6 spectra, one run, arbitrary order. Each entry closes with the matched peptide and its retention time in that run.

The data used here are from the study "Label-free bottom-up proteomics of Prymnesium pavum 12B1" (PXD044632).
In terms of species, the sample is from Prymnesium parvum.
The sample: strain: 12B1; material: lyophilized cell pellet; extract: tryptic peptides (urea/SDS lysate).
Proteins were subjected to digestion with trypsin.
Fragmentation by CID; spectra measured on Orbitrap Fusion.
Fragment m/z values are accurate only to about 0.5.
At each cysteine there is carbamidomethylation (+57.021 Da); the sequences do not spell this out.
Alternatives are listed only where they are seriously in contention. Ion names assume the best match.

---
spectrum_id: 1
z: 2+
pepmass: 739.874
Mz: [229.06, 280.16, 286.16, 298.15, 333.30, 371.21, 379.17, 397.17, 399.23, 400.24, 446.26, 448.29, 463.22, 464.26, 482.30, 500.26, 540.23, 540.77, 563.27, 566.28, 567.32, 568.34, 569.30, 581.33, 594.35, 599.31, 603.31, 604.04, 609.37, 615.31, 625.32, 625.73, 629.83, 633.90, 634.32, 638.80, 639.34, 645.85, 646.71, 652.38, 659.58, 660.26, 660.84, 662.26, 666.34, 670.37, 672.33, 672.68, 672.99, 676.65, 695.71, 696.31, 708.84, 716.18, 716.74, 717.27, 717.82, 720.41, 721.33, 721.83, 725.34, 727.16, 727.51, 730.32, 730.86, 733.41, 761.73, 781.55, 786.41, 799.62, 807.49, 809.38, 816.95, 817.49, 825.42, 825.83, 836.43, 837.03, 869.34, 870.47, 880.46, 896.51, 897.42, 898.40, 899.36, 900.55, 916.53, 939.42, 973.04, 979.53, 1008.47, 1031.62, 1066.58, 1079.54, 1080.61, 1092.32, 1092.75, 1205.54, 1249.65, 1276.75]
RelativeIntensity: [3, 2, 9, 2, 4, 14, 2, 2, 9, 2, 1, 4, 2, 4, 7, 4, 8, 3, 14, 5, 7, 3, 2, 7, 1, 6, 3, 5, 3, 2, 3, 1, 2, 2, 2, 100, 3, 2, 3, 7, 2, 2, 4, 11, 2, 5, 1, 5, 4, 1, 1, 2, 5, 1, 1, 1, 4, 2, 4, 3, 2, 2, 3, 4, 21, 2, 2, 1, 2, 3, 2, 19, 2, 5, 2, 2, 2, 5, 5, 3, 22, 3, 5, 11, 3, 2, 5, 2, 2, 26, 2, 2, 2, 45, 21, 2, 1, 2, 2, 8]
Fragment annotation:
mz,ion
333.30,y3 +GTR
448.29,y4 +D
563.27,y5 +D
662.26,y6 +V
809.38,y7 +F
880.46,y8 +A
979.53,y9 +V
638.80,y12++ +PSI
500.26,b5
599.31,b6 +V
670.37,b7 +A
817.49,b8 +F
916.53,b9 +V
482.30,b5-H2O
581.33,b6-H2O
652.38,b7-H2O
898.40,b9-H2O
730.86,precursor-H2O++
899.36,b9-H2O isotope
ID: TTPSIVAFVDDGTR - very high
Retention time: 94.1 min

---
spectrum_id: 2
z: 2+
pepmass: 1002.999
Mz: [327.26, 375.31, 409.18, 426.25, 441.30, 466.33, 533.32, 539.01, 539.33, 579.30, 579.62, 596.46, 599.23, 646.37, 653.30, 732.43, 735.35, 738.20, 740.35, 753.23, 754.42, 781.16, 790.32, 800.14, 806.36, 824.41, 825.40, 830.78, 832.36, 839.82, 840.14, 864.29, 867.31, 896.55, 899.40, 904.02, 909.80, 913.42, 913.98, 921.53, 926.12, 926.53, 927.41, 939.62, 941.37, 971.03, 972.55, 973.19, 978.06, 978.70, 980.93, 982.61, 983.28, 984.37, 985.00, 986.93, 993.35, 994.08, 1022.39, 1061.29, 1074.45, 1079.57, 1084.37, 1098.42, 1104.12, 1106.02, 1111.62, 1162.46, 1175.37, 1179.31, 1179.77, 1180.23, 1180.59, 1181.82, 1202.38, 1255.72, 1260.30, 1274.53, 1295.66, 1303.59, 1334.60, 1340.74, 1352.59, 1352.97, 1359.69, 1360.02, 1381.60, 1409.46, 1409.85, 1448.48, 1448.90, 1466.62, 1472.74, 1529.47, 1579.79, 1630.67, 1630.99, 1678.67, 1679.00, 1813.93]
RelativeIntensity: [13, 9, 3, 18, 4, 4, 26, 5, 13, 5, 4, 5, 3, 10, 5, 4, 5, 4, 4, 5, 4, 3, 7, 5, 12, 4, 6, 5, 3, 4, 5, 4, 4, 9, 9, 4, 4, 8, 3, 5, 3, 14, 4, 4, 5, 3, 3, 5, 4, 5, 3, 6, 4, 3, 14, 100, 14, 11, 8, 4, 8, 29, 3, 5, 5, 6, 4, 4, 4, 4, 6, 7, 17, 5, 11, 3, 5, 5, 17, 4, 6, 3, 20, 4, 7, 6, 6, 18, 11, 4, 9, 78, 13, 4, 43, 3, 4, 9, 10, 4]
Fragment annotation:
mz,ion
375.31,y3 +SLR
533.32,y5 +GT
646.37,y6 +I
806.36,y7 +C
921.53,y8 +D
1022.39,y9 +T
1079.57,y10 +G
1180.59,y11 +T
1295.66,y12 +D
1352.59,y13 +G
1409.46,y14 +G
1466.62,y15 +G
1579.79,y16 +I
1679.00,y17 +V
896.55,y18++ +I
327.26,b3 +NVI
426.25,b4 +V
539.33,b5 +I
596.46,b6 +G
653.30,b7 +G
825.40,b9 +GD
926.53,b10 +T
1359.69,b14
1472.74,b15 +I
1630.67,b17 +GT
1334.60,y13-H2O
409.18,b4-NH3
579.30,b6-NH3
1813.93,b19-NH3
994.08,precursor-H2O++
927.41,b10 isotope
ID: NVIVIGGGDTGTDCIGTSLR - very high
Retention time: 87.1 min

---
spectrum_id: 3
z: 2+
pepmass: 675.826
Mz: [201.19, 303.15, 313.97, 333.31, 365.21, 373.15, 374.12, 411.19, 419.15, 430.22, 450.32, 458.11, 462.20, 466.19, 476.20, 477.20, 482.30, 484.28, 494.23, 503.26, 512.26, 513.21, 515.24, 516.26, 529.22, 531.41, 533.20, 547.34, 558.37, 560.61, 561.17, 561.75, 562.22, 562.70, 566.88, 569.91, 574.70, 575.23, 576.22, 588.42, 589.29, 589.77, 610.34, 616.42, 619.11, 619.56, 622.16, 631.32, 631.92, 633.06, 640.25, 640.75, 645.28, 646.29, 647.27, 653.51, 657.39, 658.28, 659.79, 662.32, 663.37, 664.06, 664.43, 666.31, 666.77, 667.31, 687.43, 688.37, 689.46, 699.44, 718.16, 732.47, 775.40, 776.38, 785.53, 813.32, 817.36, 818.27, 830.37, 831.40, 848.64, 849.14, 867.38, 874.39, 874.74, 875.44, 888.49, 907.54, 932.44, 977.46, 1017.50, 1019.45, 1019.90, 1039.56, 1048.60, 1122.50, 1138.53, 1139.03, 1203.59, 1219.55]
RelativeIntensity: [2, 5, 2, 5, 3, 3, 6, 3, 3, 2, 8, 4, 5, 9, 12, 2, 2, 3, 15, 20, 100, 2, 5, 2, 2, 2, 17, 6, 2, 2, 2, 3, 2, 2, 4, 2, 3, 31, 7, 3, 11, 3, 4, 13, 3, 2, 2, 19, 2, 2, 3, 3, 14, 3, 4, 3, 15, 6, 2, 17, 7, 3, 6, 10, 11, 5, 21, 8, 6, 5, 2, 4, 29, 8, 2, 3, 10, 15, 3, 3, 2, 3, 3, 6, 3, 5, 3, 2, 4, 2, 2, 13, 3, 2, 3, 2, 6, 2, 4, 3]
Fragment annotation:
mz,ion
303.15,y3 +GAR
374.12,y4 +A
503.26,y5 +E
616.42,y6 +I
687.43,y7 +A
818.27,y8 +M
932.44,y9 +N
1019.45,y10 +S
1219.55,y12 +SI
610.34,y12++
419.15,b4
533.20,b5 +N
977.46,b9
1048.60,b10 +A
515.24,b5-H2O
647.27,b6-NH3
830.37,b8-H2O
831.40,b8-NH3
666.77,precursor-H2O++
688.37,y7 isotope
ID: MSISNMAIEAGAR - very high
Retention time: 78.2 min

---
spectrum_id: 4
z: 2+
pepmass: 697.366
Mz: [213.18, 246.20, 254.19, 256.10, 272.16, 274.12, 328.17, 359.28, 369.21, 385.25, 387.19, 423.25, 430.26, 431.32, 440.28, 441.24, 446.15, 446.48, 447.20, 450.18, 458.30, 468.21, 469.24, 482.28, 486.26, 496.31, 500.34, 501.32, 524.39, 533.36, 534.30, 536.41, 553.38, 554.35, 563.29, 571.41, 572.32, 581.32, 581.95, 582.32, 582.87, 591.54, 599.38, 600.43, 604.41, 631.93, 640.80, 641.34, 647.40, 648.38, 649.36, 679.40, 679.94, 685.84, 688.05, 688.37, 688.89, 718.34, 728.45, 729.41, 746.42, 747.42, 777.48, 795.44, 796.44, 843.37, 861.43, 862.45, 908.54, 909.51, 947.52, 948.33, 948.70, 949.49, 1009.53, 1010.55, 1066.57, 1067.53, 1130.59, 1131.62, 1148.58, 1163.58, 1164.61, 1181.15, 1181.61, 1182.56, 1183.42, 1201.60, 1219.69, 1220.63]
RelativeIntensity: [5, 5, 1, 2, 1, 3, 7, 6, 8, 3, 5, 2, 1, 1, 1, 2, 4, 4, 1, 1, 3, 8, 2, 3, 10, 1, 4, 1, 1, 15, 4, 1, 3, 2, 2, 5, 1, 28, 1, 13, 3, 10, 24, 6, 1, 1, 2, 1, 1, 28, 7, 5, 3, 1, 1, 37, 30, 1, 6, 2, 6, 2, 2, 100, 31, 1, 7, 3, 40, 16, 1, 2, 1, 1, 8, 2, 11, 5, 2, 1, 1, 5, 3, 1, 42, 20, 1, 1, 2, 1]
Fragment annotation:
mz,ion
246.20,y2 +AR
359.28,y3 +I
533.36,y5 +SS
648.38,y6 +D
795.44,y7 +F
908.54,y8 +I
1009.53,y9 +T
1066.57,y10 +G
1181.61,y11 +D
591.54,y11++
213.18,b2 +LV
328.17,b3 +D
385.25,b4 +G
486.26,b5 +T
599.38,b6 +I
746.42,b7 +F
861.43,b8 +D
1163.58,y11-H2O
468.21,b5-H2O
581.32,b6-H2O
728.45,b7-H2O
1130.59,b11-H2O
458.30,a5
571.41,a6
688.37,precursor-H2O++
469.24,b5-H2O isotope
534.30,y5 isotope
600.43,b6 isotope
649.36,y6 isotope
729.41,b7-H2O isotope
747.42,b7 isotope
796.44,y7 isotope
862.45,b8 isotope
909.51,y8 isotope
1010.55,y9 isotope
1067.53,y10 isotope
1131.62,b11-H2O isotope
1182.56,y11 isotope
ID: LVDGTIFDSSIAR - very high
Retention time: 87.5 min

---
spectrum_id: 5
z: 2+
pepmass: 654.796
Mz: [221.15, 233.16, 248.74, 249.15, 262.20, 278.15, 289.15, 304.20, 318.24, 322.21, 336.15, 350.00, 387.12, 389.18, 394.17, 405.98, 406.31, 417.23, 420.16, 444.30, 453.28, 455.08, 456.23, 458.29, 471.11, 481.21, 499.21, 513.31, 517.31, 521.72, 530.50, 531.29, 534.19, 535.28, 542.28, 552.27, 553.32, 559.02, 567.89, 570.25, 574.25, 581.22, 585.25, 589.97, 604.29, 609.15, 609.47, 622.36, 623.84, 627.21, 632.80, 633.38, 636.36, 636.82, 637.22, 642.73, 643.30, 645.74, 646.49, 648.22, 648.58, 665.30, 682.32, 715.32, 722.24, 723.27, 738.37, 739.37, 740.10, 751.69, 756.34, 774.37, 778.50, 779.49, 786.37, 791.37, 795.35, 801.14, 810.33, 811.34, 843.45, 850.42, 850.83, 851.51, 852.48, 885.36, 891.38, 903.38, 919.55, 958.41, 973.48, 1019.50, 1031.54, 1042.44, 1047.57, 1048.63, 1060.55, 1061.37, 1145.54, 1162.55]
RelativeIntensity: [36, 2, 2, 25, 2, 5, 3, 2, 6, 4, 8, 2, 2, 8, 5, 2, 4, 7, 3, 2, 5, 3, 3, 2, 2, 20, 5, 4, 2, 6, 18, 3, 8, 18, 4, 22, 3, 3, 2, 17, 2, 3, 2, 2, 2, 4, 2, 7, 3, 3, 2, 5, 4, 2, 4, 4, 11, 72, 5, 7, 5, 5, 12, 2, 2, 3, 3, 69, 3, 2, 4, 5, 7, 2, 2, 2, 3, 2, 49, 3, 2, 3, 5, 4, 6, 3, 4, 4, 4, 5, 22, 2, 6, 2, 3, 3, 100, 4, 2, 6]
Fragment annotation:
mz,ion
278.15,y2 +MK
406.31,y3 +Q
535.28,y4 +E
682.32,y5 +F
739.37,y6 +G
810.33,y7 +A
973.48,y8 +Y
1060.55,y9 +S
249.15,b2 +TF
336.15,b3 +S
499.21,b4 +Y
570.25,b5 +A
627.21,b6 +G
774.37,b7 +F
903.38,b8 +E
1031.54,b9 +Q
1162.55,b10 +M
389.18,y3-NH3
517.31,y4-H2O
665.30,y5-NH3
1042.44,y9-H2O
318.24,b3-H2O
481.21,b4-H2O
552.27,b5-H2O
756.34,b7-H2O
885.36,b8-H2O
1145.54,b10-NH3
221.15,a2
645.74,precursor-H2O++
553.32,b5-H2O isotope
811.34,y7 isotope
1061.37,y9 isotope
ID: TFSYAGFEQMK - very high
Retention time: 84.2 min

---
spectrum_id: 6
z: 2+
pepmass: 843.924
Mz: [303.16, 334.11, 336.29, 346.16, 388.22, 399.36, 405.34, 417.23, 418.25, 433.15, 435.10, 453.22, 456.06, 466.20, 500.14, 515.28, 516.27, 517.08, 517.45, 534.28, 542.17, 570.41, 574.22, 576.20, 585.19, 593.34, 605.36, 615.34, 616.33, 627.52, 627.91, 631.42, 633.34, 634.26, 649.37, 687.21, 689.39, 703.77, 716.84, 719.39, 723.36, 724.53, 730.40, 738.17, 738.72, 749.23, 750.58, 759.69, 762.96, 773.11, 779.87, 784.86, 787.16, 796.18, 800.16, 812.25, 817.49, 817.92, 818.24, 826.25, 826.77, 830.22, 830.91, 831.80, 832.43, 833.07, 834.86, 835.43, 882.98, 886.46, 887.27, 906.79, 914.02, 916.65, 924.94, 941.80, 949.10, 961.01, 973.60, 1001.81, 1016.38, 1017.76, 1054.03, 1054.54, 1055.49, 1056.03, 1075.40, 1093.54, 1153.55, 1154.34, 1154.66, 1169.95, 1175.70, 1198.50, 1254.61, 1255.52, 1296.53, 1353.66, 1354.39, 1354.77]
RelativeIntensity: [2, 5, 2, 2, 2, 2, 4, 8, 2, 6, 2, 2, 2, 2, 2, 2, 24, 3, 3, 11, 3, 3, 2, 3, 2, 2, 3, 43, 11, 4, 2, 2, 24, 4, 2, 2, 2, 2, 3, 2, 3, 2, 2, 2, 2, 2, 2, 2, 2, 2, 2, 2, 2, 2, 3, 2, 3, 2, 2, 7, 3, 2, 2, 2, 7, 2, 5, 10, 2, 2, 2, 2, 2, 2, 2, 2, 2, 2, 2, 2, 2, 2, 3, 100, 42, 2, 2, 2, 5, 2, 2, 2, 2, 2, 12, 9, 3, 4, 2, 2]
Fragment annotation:
mz,ion
576.20,y5
723.36,y6 +F
886.46,y7 +Y
1054.54,y9 +PA
1153.55,y10 +V
1254.61,y11 +T
627.91,y11++
1353.66,y12 +V
334.11,b3 +YAV
433.15,b4 +V
534.28,b5 +T
633.34,b6 +V
516.27,b5-H2O
615.34,b6-H2O
405.34,a4
605.36,a6
834.86,precursor-H2O++
517.08,b5-H2O isotope
616.33,b6-H2O isotope
634.26,b6 isotope
724.53,y6 isotope
887.27,y7 isotope
1055.49,y9 isotope
1255.52,y11 isotope
ID: YAVVTVPAYFSDAQR - very high
Retention time: 93.5 min